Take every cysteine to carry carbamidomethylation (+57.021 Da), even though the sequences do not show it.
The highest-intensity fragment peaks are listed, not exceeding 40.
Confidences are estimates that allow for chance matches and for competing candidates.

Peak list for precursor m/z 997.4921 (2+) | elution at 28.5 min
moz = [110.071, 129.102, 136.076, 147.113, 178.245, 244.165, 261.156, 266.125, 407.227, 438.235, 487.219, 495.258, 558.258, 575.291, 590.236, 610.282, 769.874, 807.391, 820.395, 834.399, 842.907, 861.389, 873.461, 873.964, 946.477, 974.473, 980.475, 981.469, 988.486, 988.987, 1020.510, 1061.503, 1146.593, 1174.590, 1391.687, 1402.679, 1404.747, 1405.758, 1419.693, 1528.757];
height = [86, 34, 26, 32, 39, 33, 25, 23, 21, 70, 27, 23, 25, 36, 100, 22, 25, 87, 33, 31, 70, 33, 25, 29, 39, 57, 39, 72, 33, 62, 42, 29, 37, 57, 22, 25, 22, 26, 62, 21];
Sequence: RTGCDSLAISIGTSHGAYK
Conf.: high, 99%
Elemental formula: C83H136N26O29S; Calculated mass: 1992.9687 Da; Precursor mass error: +0.5 ppm; Cleavages seen: 10 of 18; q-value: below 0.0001; From protein: Fructose-1,6-bisphosphate aldolase, class II (fba, A0A2A6ECV4); Protein positions: 177-195; Taxon: Prevotella intermedia; Residues the ladder does not order: R1-D5, S6-A8, G12-S14
Peak identities: 147.113 y1 | 438.235 y4 | 575.291 y5 | 820.395 y8 | 1020.510 y10 | 1404.747 y14 | 590.236 b5 | 861.389 b8 | 974.473 b9 | 1061.503 b10 | 1174.590 b11 | 1419.693 b14 | 807.391 b16 2+ | 842.907 b17 2+ | 129.102 y1-H2O | 769.874 b15-H2O 2+ | 834.399 b17-NH3 2+ | 946.477 a9 | 1146.593 a11 | 1391.687 a14 | 988.486 prec-H2O 2+ | 988.987 prec-NH3 2+ | 266.125 int. HGA | 110.071 imm(H) | 136.076 imm(Y) | 1405.758 y14 iso1

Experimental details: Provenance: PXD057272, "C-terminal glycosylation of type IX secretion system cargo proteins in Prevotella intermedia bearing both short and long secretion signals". Organism of origin: Prevotella intermedia ATCC 25611 = DSM 20706. Sample conditions: strain: ATCC 25611; medium: brain-heart infusion and tryptic soy broth with hemin, vitamin K and cysteine; time: 24 h growth. For digestion, trypsin was used. Mass spectrometer used: Orbitrap Fusion Lumos.